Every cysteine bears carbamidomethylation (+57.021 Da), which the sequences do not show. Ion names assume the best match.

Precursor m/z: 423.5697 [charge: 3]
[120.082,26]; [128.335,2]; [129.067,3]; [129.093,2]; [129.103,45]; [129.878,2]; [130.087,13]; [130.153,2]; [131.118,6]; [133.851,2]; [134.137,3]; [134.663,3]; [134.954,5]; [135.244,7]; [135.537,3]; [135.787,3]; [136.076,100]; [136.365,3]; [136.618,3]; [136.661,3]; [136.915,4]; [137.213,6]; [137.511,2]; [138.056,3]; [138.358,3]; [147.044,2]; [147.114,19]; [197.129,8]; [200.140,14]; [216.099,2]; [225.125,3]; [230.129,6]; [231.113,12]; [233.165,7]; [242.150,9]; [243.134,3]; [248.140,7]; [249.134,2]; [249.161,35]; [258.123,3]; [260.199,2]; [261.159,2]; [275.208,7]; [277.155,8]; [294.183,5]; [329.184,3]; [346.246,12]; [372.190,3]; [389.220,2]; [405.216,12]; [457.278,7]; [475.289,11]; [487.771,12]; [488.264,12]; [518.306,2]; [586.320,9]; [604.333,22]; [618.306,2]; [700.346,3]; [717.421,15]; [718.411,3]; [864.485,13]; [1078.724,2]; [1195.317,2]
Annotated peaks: y1 +K 147.114, y2 +K 275.208, y3 +A 346.246, y4 +E 475.289, y5 +E 604.333, y6 +L 717.421, y7 +F 864.485, b2 +YL 277.155, b3 +Q 405.216, y1-H2O 129.103, y1-NH3 130.087, y4-H2O 457.278, y5-H2O 586.320, y8-H2O²⁺ 487.771, y8-NH3²⁺ 488.264, a2 249.161, int(AK) 200.140, int(LE-H2O) 225.125, int(FL-CO) 233.165, int(LQ) 242.150, int(LE) 243.134, int(FL) 261.159, int(EAK) 329.184, int(LQF) 389.220, Imm-F 120.082, Imm-Y 136.076
Sequences that fit:
1. YLQFLEEAKK: 0.99
Modified residues: none | Chemical formula: C60H93N13O17 | Precursor error: +4.7 ppm | Matched intensity: 76% | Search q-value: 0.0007 | Neutral mass: 1267.687 Da | Order taken from the database: Y1-L2

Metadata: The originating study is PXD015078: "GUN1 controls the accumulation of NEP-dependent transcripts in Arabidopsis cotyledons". The sample was prepared from Arabidopsis thaliana. Sample details: strain: Col-0; genotype: wild type; material: seedlings (cotyledons); treatment: lincomycin; time: 6 days after sowing; extract: soluble protein fraction. Digestion enzyme: trypsin. The measurements were made on Q Exactive.